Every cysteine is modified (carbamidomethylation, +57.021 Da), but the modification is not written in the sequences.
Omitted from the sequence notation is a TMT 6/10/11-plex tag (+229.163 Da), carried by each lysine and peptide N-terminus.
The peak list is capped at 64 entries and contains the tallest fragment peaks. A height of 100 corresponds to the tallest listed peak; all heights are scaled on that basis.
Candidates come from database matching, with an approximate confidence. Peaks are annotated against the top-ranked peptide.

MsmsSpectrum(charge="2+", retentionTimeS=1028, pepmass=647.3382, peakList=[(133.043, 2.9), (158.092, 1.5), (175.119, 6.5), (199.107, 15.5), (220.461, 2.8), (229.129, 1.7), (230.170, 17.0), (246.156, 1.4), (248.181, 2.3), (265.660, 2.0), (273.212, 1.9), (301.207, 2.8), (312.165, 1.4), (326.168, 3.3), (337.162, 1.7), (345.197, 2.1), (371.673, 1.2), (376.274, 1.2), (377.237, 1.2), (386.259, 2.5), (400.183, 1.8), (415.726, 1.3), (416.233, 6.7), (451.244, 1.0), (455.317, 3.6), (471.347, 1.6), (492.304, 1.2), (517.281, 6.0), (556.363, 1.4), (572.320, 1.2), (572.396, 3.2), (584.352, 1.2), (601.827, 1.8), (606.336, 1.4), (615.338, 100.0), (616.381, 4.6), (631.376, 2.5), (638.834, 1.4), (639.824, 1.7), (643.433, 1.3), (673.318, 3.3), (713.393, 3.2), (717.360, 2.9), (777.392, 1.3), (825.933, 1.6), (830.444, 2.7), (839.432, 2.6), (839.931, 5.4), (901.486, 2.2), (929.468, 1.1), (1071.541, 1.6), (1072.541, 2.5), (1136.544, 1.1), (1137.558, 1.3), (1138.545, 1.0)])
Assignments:
158.092	y1-NH3
175.119	y1
229.129	y2-NH3
230.170	whole tag
246.156	y2
273.212	a1
301.207	b1
517.281	b3
584.352	y6-CH4SO
615.338	prec-CH4SO^2+
713.393	y7-CH4SO
717.360	b5
777.392	y7
830.444	b6
901.486	b7
929.468	y9-CH4SO
Top hit: ATDEALAM[Oxidation]AR - 90%
Monoisotopic mass: 1292.6597 Da | Error: +1.6 ppm | Neutral mass: 1292.662 Da | Order taken from the database: T2-D3, E4-A5

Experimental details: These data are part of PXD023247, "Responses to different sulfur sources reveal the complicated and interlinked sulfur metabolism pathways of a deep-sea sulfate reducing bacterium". The material is from Oceanidesulfovibrio marinus. Conditions of this sample: run type: fraction series; strain: CS1; material: cells. Protease used: trypsin. Which instrument and fragmentation? Q Exactive Plus and HCD.